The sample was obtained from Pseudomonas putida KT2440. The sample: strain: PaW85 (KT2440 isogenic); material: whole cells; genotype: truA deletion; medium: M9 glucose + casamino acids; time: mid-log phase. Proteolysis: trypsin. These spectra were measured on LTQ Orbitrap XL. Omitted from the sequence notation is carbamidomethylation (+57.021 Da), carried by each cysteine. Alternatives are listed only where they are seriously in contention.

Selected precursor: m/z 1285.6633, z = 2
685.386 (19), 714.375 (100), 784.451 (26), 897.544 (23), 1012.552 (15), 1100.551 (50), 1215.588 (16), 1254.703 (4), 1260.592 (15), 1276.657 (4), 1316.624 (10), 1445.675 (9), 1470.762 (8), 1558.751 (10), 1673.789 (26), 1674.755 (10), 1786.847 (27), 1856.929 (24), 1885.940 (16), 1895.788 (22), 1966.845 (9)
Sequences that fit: {"TNLDKLVIDLETN[+0.9840]GTLDPEEAIR": "90%"}
Modifications: deamidation on N13
Elemental formula: C110H184N28O42
Calculated mass: 2569.3123 Da
Share of listed intensity explained: 87%
Cleavages seen: 9 of 22
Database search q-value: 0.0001
Source protein: DNA-directed RNA polymerase subunit alpha (rpoA, Q88QL1)
Precursor neutral mass: 2569.312 Da
Marked peaks: 714.38 y6, 1100.55 y10, 1215.59 y11, 1316.62 y12, 1445.68 y13, 1558.75 y14, 1673.79 y15, 1786.85 y16, 1885.94 y17, 685.39 b6, 784.45 b7, 897.54 b8, 1012.55 b9, 1254.70 b11, 1470.76 b13, 1856.93 b17, 1276.66 precursor-H2O++